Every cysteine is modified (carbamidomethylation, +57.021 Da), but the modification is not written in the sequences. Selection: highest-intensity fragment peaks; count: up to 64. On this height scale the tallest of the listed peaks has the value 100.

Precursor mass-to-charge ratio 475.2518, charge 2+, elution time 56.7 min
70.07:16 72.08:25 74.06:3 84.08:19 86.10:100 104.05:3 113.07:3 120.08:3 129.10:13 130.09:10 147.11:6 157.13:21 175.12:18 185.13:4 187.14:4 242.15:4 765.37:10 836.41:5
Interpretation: IAGMTGMLR
Assignment confidence: 0.99
Theoretical neutral mass: 948.4885 Da; Share of listed intensity explained: 63%; Residues whose order the peaks leave open: M4-L8
Matched peaks:
* 74.06 = Imm-T
* 86.10 = Imm-L/I
* 104.05 = Imm-M
* 157.13 = a2+
* 175.12 = y1+
* 185.13 = b2+
* 242.15 = b3+
* 765.37 = y7+
* 836.41 = y8+

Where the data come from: This one is from Microbacterium sp. LEw-1055. Sample details: strain: Viu22. The digestion used trypsin. Instrument | Q Exactive HF.